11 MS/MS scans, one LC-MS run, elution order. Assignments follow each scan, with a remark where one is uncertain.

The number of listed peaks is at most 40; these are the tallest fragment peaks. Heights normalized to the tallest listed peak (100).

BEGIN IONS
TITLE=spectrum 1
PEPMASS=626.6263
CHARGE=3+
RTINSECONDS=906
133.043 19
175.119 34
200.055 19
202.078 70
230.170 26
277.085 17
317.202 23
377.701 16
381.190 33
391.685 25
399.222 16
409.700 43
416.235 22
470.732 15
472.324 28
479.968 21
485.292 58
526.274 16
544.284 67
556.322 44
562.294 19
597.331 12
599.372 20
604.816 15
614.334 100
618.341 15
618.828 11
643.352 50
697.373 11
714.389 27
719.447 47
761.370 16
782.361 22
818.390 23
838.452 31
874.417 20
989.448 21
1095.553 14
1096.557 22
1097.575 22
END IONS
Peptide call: [TMT6plex]-SPAEM[Oxidation]GADC[Carbamidomethyl]AVGT[Dehydrated]TQR (45%); else [TMT6plex]-SPAEM[Oxidation]GADC[Carbamidomethyl]AVGTT[Dehydrated]QR (45%); else none of these (10%)
Labelled peaks under the best match: 133.043 = imm. C(cam), 175.119 = y1, 230.170 = whole tag, 277.085 = EM[Oxidation] internal, 317.202 = b1, 485.292 = b3, 526.274 = y5-H2O, 544.284 = y5, 614.334 = b4, 643.352 = y6, 697.373 = b5-CH4SO, 714.389 = y7, 761.370 = b5, 818.390 = b6, 874.417 = y8, 989.448 = y9

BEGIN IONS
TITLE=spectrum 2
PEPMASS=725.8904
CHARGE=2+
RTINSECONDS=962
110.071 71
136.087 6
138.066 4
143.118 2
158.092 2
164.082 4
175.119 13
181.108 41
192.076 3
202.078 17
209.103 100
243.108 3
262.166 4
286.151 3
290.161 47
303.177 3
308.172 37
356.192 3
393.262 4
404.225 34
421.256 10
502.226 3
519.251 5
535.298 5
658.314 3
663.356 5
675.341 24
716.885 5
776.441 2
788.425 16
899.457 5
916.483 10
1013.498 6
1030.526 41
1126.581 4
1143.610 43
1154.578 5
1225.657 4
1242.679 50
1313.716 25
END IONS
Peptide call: HAVINQIGVDTQR (99%)
PTMs: none
Labelled peaks: 110.071 = imm. H, 158.092 = y1-NH3, 175.119 = y1, 181.108 = a2, 209.103 = b2, 243.108 = NQ internal, 286.151 = y2-NH3, 290.161 = b3-H2O, 303.177 = y2, 308.172 = b3, 356.192 = INQ internal, 393.262 = a4, 404.225 = y3, 421.256 = b4, 502.226 = y4-NH3, 519.251 = y4, 535.298 = b5, 658.314 = y6-NH3, 663.356 = b6, 675.341 = y6, 716.885 = parent-H2O++, 776.441 = b7, 788.425 = y7, 899.457 = y8-NH3, 916.483 = y8, 1013.498 = y9-NH3, 1030.526 = y9, 1126.581 = y10-NH3, 1143.610 = y10, 1225.657 = y11-NH3, 1242.679 = y11, 1313.716 = y12

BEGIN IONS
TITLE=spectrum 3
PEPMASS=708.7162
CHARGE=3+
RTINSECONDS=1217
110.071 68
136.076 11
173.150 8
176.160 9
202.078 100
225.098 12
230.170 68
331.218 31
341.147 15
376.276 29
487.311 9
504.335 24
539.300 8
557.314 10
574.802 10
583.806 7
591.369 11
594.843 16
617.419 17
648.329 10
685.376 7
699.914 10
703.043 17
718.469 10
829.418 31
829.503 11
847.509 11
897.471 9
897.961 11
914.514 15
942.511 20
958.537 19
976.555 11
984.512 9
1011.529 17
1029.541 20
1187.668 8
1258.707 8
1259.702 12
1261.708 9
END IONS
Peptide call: [TMT6plex]-TPEQSGISHE[Dehydrated]ETLQK[TMT6plex] (40%); else [TMT6plex]-TPEQSGISHEE[Dehydrated]TLQK[TMT6plex] (25%); else [TMT6plex]-TPEQSGIS[Dehydrated]HEETLQK[TMT6plex] (20%); else none of these (15%)
Labelled peaks under the best match: 110.071 = imm. H, 225.098 = SH internal, 230.170 = whole tag, 331.218 = b1, 376.276 = y1, 487.311 = y2-NH3, 504.335 = y2, 539.300 = b3-H2O, 557.314 = b3, 574.802 = b9-H2O++, 583.806 = b9++, 617.419 = y3, 685.376 = b4, 703.043 = parent-NH3+++, 718.469 = y4, 829.503 = y5-H2O, 847.509 = y5, 897.471 = y14++, 914.514 = a7, 942.511 = b7, 958.537 = y6, 1011.529 = b8-H2O, 1029.541 = b8

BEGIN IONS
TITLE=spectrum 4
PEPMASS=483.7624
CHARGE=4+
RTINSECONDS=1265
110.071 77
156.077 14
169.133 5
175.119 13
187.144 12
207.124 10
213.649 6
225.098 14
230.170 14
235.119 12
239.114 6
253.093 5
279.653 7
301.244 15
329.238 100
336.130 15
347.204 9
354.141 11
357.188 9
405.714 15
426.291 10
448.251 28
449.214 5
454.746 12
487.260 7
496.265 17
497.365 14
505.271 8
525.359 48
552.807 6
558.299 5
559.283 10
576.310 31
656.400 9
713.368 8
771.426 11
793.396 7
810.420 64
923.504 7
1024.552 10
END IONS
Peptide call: [TMT6plex]-VPVMN[Deamidated]HTIPHQTTAR (98%)
PTMs: a TMT 6/10/11-plex tag on the N-terminus and deamidation on N5
Labelled peaks: 110.071 = imm. H, 175.119 = y1, 207.124 = PH-CO internal, 225.098 = N[Deamidated]H-CO internal, 230.170 = whole tag, 235.119 = PH internal, 239.114 = HT internal, 253.093 = N[Deamidated]H internal, 279.653 = y5-H2O++, 301.244 = a1, 329.238 = b1, 336.130 = N[Deamidated]HT-H2O internal, 347.204 = y3, 354.141 = N[Deamidated]HT internal, 357.188 = y6++, 405.714 = y7++, 426.291 = b2, 448.251 = y4, 454.746 = b6++, 496.265 = b7-H2O++, 497.365 = a3, 505.271 = b7++, 525.359 = b3, 552.807 = b8-H2O++, 558.299 = y5-H2O, 559.283 = y5-NH3, 576.310 = y5, 656.400 = b4, 713.368 = y6, 771.426 = b5, 793.396 = y7-NH3, 810.420 = y7, 923.504 = y8, 1024.552 = y9

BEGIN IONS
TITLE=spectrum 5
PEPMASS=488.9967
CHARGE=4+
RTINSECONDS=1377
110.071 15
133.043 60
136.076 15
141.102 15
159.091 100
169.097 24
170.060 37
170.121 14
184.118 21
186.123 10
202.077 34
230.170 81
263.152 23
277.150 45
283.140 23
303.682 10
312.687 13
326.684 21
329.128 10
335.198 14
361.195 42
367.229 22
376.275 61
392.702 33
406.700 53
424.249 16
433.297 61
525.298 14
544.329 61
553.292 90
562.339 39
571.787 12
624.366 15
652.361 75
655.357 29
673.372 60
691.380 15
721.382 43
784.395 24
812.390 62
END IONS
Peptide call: no reliable match

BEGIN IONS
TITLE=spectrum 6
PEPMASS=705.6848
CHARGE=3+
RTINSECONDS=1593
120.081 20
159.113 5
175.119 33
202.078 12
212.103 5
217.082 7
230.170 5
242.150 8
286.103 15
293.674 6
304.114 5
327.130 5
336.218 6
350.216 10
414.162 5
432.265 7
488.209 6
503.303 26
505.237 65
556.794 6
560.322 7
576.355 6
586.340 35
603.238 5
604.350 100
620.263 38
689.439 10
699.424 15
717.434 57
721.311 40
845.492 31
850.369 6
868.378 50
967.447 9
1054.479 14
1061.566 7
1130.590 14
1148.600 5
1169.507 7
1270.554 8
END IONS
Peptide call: [TMT6plex]-TTATIQTDSVFTN[Deamidated]NTDR (99%)
PTMs: a TMT 6/10/11-plex tag on the N-terminus and deamidation on N13
Labelled peaks: 120.081 = imm. F, 175.119 = y1, 217.082 = TD internal, 230.170 = whole tag, 242.150 = IQ internal, 286.103 = TDS-H2O internal, 304.114 = TDS internal, 432.265 = b2, 488.209 = y4-NH3, 503.303 = b3, 505.237 = y4, 576.355 = a4, 586.340 = b4-H2O, 603.238 = y5-NH3, 604.350 = b4, 620.263 = y5, 689.439 = a5, 699.424 = b5-H2O, 717.434 = b5, 721.311 = y6, 845.492 = b6, 850.369 = y7-H2O, 868.378 = y7, 967.447 = y8, 1054.479 = y9, 1061.566 = b8, 1130.590 = b9-H2O, 1148.600 = b9, 1169.507 = y10, 1270.554 = y11

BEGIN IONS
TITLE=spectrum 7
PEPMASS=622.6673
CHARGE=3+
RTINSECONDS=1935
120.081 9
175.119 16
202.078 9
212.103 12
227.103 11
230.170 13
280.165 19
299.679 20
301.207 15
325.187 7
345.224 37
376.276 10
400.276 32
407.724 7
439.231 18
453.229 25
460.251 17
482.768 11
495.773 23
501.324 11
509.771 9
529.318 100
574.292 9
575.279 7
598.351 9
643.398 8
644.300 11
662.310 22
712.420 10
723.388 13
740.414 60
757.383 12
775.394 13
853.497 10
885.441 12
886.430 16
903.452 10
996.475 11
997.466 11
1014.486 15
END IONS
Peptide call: none found

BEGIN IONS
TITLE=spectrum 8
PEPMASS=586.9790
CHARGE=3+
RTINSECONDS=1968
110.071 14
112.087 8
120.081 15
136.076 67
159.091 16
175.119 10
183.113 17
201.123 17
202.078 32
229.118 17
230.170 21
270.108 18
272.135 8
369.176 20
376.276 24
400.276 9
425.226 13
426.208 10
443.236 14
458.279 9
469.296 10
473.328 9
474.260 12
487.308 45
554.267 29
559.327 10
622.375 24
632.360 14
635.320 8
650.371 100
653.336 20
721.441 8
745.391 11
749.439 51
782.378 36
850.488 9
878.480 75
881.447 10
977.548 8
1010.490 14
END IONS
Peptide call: [TMT6plex]-GLSYVEVEVE[Dehydrated]GPNR (90%)
PTMs: a TMT 6/10/11-plex tag on the N-terminus and dehydration on E10
Labelled peaks: 112.087 = imm. R-NH3, 136.076 = imm. Y, 175.119 = y1, 183.113 = LS-H2O internal, 201.123 = LS internal, 229.118 = VE internal, 230.170 = whole tag, 272.135 = y2-NH3, 400.276 = b2, 425.226 = y4-H2O, 426.208 = y4-NH3, 443.236 = y4, 469.296 = b3-H2O, 487.308 = b3, 554.267 = y5, 622.375 = a4, 632.360 = b4-H2O, 635.320 = y6-H2O, 650.371 = b4, 653.336 = y6, 721.441 = a5, 749.439 = b5, 782.378 = y7, 850.488 = a6, 878.480 = b6, 881.447 = y8, 977.548 = b7, 1010.490 = y9

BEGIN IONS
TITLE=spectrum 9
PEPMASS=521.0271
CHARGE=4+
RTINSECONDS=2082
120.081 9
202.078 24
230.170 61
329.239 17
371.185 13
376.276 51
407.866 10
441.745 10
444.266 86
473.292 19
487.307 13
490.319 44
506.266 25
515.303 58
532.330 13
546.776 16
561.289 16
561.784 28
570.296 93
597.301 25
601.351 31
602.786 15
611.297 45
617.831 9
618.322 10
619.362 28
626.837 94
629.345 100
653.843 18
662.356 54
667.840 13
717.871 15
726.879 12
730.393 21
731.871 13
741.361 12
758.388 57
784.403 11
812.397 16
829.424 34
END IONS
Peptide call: [TMT6plex]-VDANEAIQEIQENK[TMT6plex] with a sodium ion in place of a proton (+21.982 Da) (unlocalised) (90%)
Labelled peaks: 230.170 = whole tag, 329.239 = b1, 376.276 = y1, 444.266 = b2, 473.292 = y2-NH3, 487.307 = a3, 490.319 = y2, 506.266 = y6++, 515.303 = b3, 561.289 = y7-H2O++, 561.784 = y7-NH3++, 570.296 = y7++, 601.351 = y3-H2O, 617.831 = y8-H2O++, 618.322 = y8-NH3++, 619.362 = y3, 626.837 = y8++, 629.345 = b4, 653.843 = y9-NH3++, 662.356 = y9++, 717.871 = y10-H2O++, 726.879 = y10++, 730.393 = y4-NH3, 741.361 = b5-NH3, 758.388 = b5, 812.397 = b6-NH3, 829.424 = b6

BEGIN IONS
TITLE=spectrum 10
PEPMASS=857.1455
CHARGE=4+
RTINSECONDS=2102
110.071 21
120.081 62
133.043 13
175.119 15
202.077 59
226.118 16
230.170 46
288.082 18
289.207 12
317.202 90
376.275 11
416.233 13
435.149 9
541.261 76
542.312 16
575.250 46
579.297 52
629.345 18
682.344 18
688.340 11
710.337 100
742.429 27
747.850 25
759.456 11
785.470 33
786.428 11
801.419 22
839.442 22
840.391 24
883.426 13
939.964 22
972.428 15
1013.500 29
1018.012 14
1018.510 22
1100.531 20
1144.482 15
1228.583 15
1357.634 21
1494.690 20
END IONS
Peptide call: [TMT6plex]-GEYMFN[Deamidated]GDSC[Carbamidomethyl]GVISAIHEQSPDINQGVDR (98%)
PTMs: a TMT 6/10/11-plex tag on the N-terminus, deamidation on N6 and carbamidomethylation on C10
Labelled peaks: 110.071 = imm. H, 120.081 = imm. F, 133.043 = imm. C(cam), 175.119 = y1, 230.170 = whole tag, 288.082 = N[Deamidated]GD internal, 416.233 = b2, 435.149 = FN[Deamidated]GD internal, 579.297 = b3, 682.344 = a4, 688.340 = y6, 710.337 = b4, 747.850 = y13++, 801.419 = y7, 883.426 = y16++, 939.964 = y17++, 972.428 = b6, 1013.500 = y9, 1018.012 = y19++, 1018.510 = y19++ 13C, 1100.531 = y10, 1144.482 = b8, 1228.583 = y11, 1357.634 = y12, 1494.690 = y13

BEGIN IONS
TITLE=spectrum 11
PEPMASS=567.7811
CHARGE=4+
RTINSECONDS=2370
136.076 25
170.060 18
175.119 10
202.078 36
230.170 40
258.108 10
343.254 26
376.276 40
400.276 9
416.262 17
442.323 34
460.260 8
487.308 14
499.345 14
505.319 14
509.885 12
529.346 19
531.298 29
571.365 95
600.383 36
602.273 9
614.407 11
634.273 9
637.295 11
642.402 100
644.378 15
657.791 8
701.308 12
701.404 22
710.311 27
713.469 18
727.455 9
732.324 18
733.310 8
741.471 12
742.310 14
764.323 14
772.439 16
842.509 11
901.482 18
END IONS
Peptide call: [TMT6plex]-LVEAVSEYDETLM[Oxidation]EK[TMT6plex], carrying a calcium ion in place of two protons (+37.947 Da) at an undetermined site (90%)
Labelled peaks: 136.076 = imm. Y, 230.170 = whole tag, 343.254 = b1, 376.276 = y1, 442.323 = b2, 487.308 = y2-H2O, 505.319 = y2, 571.365 = b3, 614.407 = a4, 642.402 = b4, 732.324 = y10-CH4SO++, 741.471 = b5, 764.323 = y10++

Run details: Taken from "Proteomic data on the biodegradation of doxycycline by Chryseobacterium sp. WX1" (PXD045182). Organism: Chryseobacterium sp. P567. Conditions of this sample: strain: WX1; material: cells; time: 24 h; medium: doxycycline degradation medium. Proteins were digested with trypsin. Fragmentation: HCD; instrument: Orbitrap Exploris 480.